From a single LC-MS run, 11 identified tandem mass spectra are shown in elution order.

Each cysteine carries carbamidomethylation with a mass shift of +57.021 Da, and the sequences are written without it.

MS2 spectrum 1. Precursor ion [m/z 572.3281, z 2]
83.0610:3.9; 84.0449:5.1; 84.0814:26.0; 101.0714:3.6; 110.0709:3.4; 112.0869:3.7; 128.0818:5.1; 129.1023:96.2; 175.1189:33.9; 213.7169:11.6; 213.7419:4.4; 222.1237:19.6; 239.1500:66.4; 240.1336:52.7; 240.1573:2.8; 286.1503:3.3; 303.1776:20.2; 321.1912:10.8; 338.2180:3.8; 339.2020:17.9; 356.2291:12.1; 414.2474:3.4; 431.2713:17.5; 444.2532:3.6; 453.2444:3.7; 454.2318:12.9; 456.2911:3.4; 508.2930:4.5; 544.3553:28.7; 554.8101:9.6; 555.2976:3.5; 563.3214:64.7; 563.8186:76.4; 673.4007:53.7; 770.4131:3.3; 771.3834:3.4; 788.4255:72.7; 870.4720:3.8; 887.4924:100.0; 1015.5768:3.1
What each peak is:
175.1189	y1
303.1776	y2
431.2713	y3
544.3553	y4
673.4007	y5
788.4255	y6
887.4924	y7
444.2532	y7++
508.2930	y8++
356.2291	b3
286.1503	y2-NH3
414.2474	y3-NH3
770.4131	y6-H2O
870.4720	y7-NH3
239.1500	b2-H2O
240.1336	b2-NH3
338.2180	b3-H2O
339.2020	b3-NH3
453.2444	b4-H2O
454.2318	b4-NH3
101.0714	a1
563.3214	prec-H2O++
563.8186	prec-NH3++
84.0449	E-H2O immonium
84.0814	K-NH3 immonium
112.0869	R-NH3 immonium
Match: QKVDELKQR (0.99)
Theoretical neutral mass: 1142.6408 Da
Neutral mass: 1142.642 Da

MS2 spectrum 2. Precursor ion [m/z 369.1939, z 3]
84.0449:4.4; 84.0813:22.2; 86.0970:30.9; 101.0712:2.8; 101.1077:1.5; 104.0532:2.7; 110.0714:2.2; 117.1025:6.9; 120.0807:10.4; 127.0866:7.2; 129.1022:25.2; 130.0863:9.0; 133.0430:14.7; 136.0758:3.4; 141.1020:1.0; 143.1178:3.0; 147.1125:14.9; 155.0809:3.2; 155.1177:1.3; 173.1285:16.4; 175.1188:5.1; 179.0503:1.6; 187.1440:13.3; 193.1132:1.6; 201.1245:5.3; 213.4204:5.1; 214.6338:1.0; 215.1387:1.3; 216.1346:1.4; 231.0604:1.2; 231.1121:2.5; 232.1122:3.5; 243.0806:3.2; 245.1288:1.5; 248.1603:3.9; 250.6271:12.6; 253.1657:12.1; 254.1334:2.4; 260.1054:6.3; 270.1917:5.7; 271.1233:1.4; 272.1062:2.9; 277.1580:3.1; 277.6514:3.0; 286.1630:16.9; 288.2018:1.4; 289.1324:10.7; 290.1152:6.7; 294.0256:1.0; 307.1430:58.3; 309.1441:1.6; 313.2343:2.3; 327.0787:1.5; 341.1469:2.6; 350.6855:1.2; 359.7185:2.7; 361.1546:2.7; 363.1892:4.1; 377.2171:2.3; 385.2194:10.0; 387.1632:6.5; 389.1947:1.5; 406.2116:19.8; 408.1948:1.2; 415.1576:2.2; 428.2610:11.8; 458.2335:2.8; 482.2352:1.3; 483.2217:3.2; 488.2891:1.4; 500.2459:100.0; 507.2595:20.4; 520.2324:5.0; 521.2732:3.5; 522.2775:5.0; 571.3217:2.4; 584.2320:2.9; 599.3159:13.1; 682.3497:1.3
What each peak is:
147.1125	y1
307.1430	y2
406.2116	y3
507.2595	y4
254.1334	y4++
270.1917	b2
385.2194	b3
193.1132	b3++
500.2459	b4
250.6271	b4++
599.3159	b5
350.6855	b6++
129.1022	y1-H2O
130.0863	y1-NH3
289.1324	y2-H2O
290.1152	y2-NH3
245.1288	y4-H2O++
253.1657	b2-NH3
127.0866	b2-NH3++
482.2352	b4-H2O
483.2217	b4-NH3
682.3497	b6-H2O
571.3217	a5
363.1892	prec-H2O+++
173.1285	int VT-CO
201.1245	int VT
231.0604	int DD
232.1122	int VC-CO
260.1054	int VC
361.1546	int TVC
387.1632	int RDD
84.0813	K-NH3 immonium
86.0970	L/I immonium
101.1077	K immonium
133.0430	C(cam) immonium
Match: LRDDVTVCK (0.99)
Theoretical neutral mass: 1104.5597 Da
Neutral mass: 1104.560 Da

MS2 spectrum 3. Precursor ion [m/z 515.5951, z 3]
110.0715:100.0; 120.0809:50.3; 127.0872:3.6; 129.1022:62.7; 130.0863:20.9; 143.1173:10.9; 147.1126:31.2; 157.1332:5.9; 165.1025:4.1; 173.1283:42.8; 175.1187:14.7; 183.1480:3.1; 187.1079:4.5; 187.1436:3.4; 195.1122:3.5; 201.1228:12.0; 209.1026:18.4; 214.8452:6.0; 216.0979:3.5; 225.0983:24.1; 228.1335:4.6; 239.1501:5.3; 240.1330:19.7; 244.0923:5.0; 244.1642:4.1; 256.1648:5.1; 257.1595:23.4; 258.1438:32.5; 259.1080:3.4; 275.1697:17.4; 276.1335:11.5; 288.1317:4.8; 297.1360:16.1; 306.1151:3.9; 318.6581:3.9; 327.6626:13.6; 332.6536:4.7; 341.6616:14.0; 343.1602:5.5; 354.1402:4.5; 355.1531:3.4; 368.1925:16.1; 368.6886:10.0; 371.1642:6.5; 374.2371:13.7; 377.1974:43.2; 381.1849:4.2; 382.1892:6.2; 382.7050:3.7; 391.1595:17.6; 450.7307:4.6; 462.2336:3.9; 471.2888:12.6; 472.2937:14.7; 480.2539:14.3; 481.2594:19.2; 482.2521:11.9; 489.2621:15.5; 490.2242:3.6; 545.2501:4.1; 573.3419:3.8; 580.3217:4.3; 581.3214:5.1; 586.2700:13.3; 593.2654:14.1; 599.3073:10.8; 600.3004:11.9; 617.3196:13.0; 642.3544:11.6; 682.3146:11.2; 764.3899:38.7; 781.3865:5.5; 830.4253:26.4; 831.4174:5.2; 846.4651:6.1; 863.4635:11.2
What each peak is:
147.1126	y1
275.1697	y2
374.2371	y3
489.2621	y4
617.3196	y5
764.3899	y6
382.7050	y6++
863.4635	y7
225.0983	b2
354.1402	b3
682.3146	b6
341.6616	b6++
781.3865	b7
586.2700	b10++
129.1022	y1-H2O
130.0863	y1-NH3
257.1595	y2-H2O
258.1438	y2-NH3
599.3073	y5-H2O
600.3004	y5-NH3
593.2654	b5-H2O
297.1360	b5-H2O++
332.6536	b6-H2O++
382.1892	b7-H2O++
216.0979	int QD-CO
228.1335	int VQ
244.0923	int QD
276.1335	int FQ
343.1602	int QDV
391.1595	int FQD
110.0715	H immonium
120.0809	F immonium
Match: HSEKEAVFQDVQK (0.99)
Theoretical neutral mass: 1543.7631 Da
Neutral mass: 1543.763 Da

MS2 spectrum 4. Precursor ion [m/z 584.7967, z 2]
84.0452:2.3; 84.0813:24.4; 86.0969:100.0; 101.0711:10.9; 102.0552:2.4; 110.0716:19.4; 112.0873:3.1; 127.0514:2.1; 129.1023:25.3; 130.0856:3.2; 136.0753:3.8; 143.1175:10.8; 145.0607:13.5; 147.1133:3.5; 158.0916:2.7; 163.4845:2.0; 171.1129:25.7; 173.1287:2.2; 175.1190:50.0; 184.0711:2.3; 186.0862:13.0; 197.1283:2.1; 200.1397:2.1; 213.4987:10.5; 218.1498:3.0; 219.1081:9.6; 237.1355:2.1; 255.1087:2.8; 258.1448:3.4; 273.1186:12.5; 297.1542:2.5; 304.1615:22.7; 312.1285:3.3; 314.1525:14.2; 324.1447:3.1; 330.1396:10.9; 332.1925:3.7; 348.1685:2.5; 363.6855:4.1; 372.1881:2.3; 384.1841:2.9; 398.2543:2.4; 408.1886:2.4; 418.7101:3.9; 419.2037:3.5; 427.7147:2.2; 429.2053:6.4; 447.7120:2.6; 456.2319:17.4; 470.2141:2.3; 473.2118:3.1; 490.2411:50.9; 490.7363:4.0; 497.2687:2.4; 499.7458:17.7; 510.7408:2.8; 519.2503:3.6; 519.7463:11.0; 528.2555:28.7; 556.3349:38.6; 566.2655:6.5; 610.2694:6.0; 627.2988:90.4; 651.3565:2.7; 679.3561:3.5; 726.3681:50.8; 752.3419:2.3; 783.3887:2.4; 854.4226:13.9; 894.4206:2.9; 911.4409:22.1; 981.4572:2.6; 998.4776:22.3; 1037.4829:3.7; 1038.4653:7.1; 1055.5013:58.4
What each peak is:
175.1190	y1
304.1615	y2
490.2411	y3
627.2988	y4
726.3681	y5
363.6855	y5++
854.4226	y6
427.7147	y6++
911.4409	y7
456.2319	y7++
998.4776	y8
499.7458	y8++
1055.5013	y9
528.2555	y9++
171.1129	b2
258.1448	b3
679.3561	b7
158.0916	y1-NH3
473.2118	y3-NH3
610.2694	y4-NH3
418.7101	y6-H2O++
419.2037	y6-NH3++
894.4206	y7-NH3
447.7120	y7-NH3++
981.4572	y8-NH3
490.7363	y8-H2O++
1037.4829	y9-H2O
1038.4653	y9-NH3
519.2503	y9-H2O++
519.7463	y9-NH3++
297.1542	b4-H2O
143.1175	a2
651.3565	a7
127.0514	int GS-H2O
145.0607	int GS
186.0862	int GQ
237.1355	int VH
255.1087	int SGQ-H2O
273.1186	int SGQ
324.1447	int HW
330.1396	int GSGQ
372.1881	int SGQV
84.0452	E-H2O immonium
86.0969	L/I immonium
101.0711	Q immonium
102.0552	E immonium
110.0716	H immonium
112.0873	R-NH3 immonium
Match: IGSGQVHWER (0.99)
Theoretical neutral mass: 1167.5785 Da
Neutral mass: 1167.579 Da

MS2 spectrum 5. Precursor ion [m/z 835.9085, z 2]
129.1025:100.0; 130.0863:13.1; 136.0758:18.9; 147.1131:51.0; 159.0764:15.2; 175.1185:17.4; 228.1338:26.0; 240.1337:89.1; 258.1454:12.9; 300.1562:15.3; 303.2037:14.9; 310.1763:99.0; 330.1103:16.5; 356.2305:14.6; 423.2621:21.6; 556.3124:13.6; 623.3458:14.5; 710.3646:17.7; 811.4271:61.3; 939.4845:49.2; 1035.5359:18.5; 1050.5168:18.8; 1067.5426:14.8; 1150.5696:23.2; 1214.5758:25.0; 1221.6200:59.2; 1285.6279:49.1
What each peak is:
147.1131	y1
310.1763	y2
423.2621	y3
623.3458	y5
710.3646	y6
811.4271	y7
939.4845	y8
1067.5426	y9
1214.5758	y10
1285.6279	y11
159.0764	b2
258.1454	b3
129.1025	y1-H2O
130.0863	y1-NH3
1050.5168	y9-NH3
1221.6200	y11-CH4SO
240.1337	b3-H2O
228.1338	int VQ
136.0758	Y immonium
Match: ASVQAM[+15.9949]QQTSAEIYK (0.99)
Theoretical neutral mass: 1669.7981 Da
Neutral mass: 1669.802 Da

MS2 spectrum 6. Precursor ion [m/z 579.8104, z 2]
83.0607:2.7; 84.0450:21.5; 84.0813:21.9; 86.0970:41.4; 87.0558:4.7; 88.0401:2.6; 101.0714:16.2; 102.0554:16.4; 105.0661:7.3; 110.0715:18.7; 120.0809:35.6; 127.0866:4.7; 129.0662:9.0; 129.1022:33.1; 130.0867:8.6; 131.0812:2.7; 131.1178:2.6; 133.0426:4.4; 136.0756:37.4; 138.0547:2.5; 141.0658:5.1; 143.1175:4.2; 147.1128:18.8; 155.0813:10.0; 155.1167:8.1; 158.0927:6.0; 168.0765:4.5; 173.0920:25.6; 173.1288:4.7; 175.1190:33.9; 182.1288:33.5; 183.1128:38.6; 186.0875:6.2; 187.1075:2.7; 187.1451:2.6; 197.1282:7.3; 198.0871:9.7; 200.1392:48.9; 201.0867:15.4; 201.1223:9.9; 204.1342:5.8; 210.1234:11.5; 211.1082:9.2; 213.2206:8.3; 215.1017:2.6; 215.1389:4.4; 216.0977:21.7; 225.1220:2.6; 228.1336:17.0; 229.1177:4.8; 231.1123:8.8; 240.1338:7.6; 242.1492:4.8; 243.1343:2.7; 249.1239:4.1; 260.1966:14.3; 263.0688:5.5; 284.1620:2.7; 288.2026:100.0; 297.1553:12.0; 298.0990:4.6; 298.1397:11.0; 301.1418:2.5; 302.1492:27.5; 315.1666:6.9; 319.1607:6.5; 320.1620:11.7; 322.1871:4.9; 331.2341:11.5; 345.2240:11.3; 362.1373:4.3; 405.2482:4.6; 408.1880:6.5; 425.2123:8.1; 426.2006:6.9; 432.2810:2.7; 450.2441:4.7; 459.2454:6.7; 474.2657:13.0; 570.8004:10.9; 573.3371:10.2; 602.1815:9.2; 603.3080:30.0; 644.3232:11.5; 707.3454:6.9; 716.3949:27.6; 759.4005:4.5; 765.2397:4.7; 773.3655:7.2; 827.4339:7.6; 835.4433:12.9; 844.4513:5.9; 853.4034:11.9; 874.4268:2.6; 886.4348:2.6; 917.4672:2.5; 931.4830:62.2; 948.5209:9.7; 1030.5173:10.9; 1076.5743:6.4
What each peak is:
175.1190	y1
288.2026	y2
474.2657	y4
603.3080	y5
716.3949	y6
844.4513	y7
931.4830	y8
228.1336	b2
315.1666	b3
158.0927	y1-NH3
210.1234	b2-H2O
211.1082	b2-NH3
297.1553	b3-H2O
298.1397	b3-NH3
425.2123	b4-H2O
426.2006	b4-NH3
853.4034	b8-H2O
101.0714	a1
200.1392	a2
570.8004	prec-H2O++
84.0450	E-H2O immonium
86.0970	L/I immonium
88.0401	D immonium
102.0554	E immonium
Match: QVSQIEADLR (0.99)
Theoretical neutral mass: 1157.6041 Da
Neutral mass: 1157.606 Da

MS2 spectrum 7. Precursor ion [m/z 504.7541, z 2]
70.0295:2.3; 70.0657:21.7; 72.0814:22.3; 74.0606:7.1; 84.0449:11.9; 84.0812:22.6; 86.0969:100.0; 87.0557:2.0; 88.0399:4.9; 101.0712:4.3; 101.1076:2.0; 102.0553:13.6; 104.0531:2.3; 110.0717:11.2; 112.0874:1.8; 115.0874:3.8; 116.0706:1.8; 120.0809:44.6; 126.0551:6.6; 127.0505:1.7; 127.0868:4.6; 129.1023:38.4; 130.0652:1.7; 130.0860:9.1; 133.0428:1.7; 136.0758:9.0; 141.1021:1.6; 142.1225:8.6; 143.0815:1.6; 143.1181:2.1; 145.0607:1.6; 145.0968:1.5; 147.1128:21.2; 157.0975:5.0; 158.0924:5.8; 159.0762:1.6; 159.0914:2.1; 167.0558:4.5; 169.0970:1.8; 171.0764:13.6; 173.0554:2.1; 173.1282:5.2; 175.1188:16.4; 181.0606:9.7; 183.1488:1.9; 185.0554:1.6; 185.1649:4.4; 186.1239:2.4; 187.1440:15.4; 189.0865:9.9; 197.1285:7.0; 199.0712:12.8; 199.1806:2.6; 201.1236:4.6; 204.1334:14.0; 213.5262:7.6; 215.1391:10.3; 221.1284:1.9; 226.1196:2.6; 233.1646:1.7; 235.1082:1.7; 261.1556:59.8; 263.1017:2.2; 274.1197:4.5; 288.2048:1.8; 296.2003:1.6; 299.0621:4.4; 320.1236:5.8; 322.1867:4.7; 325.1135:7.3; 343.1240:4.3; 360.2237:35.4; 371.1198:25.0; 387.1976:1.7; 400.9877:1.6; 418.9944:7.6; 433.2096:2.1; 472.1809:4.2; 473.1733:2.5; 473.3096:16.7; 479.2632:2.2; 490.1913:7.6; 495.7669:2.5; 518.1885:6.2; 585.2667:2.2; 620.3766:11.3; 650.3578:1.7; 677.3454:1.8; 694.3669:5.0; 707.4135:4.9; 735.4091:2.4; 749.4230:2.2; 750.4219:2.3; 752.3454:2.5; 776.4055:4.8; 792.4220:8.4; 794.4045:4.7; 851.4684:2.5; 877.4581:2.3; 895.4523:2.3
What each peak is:
147.1128	y1
204.1334	y2
261.1556	y3
360.2237	y4
473.3096	y5
620.3766	y6
735.4091	y7
792.4220	y8
129.1023	y1-H2O
130.0860	y1-NH3
186.1239	y2-H2O
199.0712	b2-H2O
371.1198	b4-H2O
518.1885	b5-H2O
102.0553	a1
189.0865	a2
127.0505	int SG-H2O
145.0607	int SG
157.0975	int VG
173.0554	int GD
235.1082	int DF-CO
263.1017	int DF
320.1236	int GDF
433.2096	int GDFL
72.0814	V immonium
84.0449	E-H2O immonium
84.0812	K-NH3 immonium
86.0969	L/I immonium
88.0399	D immonium
101.1076	K immonium
120.0809	F immonium
Match: ESGDFLVGGK (0.99)
Theoretical neutral mass: 1007.4924 Da
Neutral mass: 1007.494 Da

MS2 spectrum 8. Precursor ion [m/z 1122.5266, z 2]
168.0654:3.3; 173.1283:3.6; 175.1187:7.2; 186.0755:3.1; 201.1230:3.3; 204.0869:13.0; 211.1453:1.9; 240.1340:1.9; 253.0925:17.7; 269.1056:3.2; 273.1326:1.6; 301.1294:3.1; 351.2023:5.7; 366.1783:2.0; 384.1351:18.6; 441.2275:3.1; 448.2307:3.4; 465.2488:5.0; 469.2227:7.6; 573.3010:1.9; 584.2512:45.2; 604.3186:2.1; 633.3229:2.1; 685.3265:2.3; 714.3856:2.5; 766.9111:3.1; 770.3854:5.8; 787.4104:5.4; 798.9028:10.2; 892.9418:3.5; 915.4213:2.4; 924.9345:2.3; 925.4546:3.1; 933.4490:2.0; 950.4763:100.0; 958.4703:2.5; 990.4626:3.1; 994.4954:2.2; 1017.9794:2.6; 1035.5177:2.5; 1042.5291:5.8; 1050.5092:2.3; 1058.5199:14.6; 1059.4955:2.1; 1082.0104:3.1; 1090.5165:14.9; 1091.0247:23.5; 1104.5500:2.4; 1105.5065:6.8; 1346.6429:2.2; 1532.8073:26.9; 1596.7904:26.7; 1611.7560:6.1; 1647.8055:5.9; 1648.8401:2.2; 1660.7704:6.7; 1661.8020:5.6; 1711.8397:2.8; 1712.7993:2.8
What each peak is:
351.2023	y3
465.2488	y4
685.3265	y6
1042.5291	y9
1660.7704	y14
201.1230	b2
469.2227	b4
584.2512	b5
1596.7904	y14-CH4SO
173.1283	a2
441.2275	a4
1090.5165	prec-CH4SO++
1091.0247	prec-CH4SO++ iso1
Match: SIMHDPM[+15.9949]AM[+15.9949]RPFLGYNFGK (0.90)
Theoretical neutral mass: 2243.0326 Da
Neutral mass: 2243.039 Da

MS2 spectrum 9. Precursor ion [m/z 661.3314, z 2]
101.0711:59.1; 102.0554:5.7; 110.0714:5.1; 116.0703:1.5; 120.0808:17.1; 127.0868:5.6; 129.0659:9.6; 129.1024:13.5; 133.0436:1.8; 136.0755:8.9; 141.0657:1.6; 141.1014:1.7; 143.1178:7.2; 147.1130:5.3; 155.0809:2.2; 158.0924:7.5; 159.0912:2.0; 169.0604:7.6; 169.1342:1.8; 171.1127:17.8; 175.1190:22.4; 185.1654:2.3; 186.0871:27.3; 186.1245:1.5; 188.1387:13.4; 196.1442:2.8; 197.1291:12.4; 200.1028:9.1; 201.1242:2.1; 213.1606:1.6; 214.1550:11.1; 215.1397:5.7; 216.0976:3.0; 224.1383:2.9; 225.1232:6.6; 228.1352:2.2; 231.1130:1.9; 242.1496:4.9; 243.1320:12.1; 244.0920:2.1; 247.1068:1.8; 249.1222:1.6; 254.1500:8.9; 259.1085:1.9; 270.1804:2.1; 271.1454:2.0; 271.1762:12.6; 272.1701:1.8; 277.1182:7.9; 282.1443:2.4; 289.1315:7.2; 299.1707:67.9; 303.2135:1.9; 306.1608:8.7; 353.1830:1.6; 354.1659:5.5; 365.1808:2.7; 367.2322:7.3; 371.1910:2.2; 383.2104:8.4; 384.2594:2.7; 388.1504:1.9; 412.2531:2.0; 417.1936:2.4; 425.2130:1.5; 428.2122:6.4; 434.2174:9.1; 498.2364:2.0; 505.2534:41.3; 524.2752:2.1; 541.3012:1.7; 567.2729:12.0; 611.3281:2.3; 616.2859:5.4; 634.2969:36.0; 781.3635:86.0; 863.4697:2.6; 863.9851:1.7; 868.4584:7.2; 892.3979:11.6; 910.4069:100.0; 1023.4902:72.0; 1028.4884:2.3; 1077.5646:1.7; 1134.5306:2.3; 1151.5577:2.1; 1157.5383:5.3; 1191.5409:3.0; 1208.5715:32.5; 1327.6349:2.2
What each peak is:
175.1190	y1
306.1608	y2
434.2174	y3
505.2534	y4
634.2969	y5
781.3635	y6
910.4069	y7
1023.4902	y8
1151.5577	y9
1208.5715	y10
171.1127	b2
299.1707	b3
412.2531	b4
541.3012	b5
158.0924	y1-NH3
289.1315	y2-NH3
417.1936	y3-NH3
616.2859	y5-H2O
892.3979	y7-H2O
1134.5306	y9-NH3
567.2729	y9-H2O++
1191.5409	y10-NH3
282.1443	b3-NH3
524.2752	b5-NH3
143.1178	a2
271.1762	a3
384.2594	a4
186.0871	int GQ
200.1028	int AQ
214.1550	int QL-CO
215.1397	int LE-CO
225.1232	int LE-H2O
242.1496	int QL
243.1320	int LE
249.1222	int EF-CO
259.1085	int EF-H2O
277.1182	int EF
353.1830	int QLE-H2O
371.1910	int QLE
428.2122	int GQLE
101.0711	Q immonium
102.0554	E immonium
120.0808	F immonium
Match: IGQLEFEAQMR (0.99)
Theoretical neutral mass: 1320.6496 Da
Neutral mass: 1320.648 Da

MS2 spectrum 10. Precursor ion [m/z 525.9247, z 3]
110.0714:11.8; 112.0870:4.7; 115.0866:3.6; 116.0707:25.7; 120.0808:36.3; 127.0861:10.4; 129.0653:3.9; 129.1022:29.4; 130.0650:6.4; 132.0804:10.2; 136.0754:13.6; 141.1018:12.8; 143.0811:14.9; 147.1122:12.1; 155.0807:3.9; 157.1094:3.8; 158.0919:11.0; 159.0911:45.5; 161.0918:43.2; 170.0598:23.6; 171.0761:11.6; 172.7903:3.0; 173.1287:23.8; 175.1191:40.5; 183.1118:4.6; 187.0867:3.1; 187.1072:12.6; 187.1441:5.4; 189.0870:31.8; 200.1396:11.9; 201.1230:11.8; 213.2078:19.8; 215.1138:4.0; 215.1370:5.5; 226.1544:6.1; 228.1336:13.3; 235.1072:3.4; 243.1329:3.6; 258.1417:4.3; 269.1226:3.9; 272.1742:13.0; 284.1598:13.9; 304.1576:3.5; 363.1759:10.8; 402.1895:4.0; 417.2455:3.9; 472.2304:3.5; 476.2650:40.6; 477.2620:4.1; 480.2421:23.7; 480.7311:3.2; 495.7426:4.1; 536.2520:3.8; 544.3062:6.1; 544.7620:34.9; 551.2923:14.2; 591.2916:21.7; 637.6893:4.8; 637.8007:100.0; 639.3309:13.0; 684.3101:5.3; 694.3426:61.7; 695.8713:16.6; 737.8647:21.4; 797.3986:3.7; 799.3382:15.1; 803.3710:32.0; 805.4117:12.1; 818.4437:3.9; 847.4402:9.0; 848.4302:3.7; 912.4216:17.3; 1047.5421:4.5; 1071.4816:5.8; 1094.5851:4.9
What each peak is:
175.1191	y1
476.2650	y4
591.2916	y5
803.3710	y7
402.1895	y7++
480.2421	y8++
544.7620	y9++
637.8007	y10++
694.3426	y11++
737.8647	y12++
189.0870	b2
157.1094	y1-H2O
158.0919	y1-NH3
215.1138	y2-NH3
1071.4816	y9-NH3
536.2520	y9-NH3++
171.0761	b2-H2O
284.1598	b3-H2O
161.0918	a2
173.1287	int SL-CO
183.1118	int SL-H2O
201.1230	int SL
472.2304	int WER
112.0870	R-NH3 immonium
159.0911	W immonium
Match: TSLWERPDDLMGR (0.99)
Theoretical neutral mass: 1574.7511 Da
Neutral mass: 1574.752 Da

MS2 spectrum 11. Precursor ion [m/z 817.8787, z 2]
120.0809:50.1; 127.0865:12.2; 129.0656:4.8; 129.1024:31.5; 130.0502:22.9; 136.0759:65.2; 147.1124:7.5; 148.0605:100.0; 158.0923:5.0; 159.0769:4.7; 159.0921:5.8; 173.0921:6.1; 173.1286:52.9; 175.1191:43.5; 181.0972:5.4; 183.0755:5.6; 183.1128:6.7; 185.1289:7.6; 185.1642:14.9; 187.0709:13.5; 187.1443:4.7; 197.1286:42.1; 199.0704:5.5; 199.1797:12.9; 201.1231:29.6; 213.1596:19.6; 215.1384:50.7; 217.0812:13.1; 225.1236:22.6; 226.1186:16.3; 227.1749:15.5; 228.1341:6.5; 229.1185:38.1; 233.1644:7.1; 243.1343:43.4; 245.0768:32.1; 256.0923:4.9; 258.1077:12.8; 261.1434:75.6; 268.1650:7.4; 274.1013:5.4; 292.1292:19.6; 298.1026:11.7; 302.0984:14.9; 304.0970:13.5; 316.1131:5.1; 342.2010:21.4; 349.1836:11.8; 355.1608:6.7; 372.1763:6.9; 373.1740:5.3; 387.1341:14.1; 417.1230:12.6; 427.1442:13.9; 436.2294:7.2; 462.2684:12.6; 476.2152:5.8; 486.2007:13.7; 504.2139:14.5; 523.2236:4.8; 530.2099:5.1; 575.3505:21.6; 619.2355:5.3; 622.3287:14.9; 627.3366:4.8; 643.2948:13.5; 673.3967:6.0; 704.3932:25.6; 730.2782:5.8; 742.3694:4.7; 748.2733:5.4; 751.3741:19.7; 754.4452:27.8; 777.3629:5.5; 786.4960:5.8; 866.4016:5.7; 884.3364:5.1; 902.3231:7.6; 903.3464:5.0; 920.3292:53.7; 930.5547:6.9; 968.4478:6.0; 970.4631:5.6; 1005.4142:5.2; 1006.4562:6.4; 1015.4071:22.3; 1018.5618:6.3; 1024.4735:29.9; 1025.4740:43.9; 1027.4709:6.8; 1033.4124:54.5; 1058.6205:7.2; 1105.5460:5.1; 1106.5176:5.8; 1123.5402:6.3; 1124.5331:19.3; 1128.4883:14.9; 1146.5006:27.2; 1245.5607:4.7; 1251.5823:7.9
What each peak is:
148.0605	y1
261.1434	y2
304.0970	b3
504.2139	b5
619.2355	b6
748.2733	b7
920.3292	b9
1033.4124	b10
1146.5006	b11
1245.5607	b12
130.0502	y1-H2O
243.1343	y2-H2O
372.1763	y3-H2O
387.1341	b4-H2O
486.2007	b5-H2O
730.2782	b7-H2O
902.3231	b9-H2O
1015.4071	b10-H2O
1128.4883	b11-H2O
476.2152	a5
1005.4142	a10
256.0923	int GDT-H2O
274.1013	int GDT
302.0984	int DEG
342.2010	int DIL
373.1740	int GDTV
417.1230	int DEGD
Match: MGDTVDEGDILVELE (0.99)
Theoretical neutral mass: 1633.7393 Da
Neutral mass: 1633.743 Da
Probable second peptide in the scan: EADELFAAGEYQVGTDESVFNR [z=3] - y1 175.1191, b3 316.1131, y3 436.2294, y5 622.3287, y6 751.3741, y7 866.4016, y9 1024.4735, y10 1123.5402

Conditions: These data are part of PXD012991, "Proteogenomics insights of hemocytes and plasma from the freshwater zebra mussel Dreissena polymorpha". Origin (species): Dreissena polymorpha. Digestion protease: trypsin. Spectrometer: Q Exactive.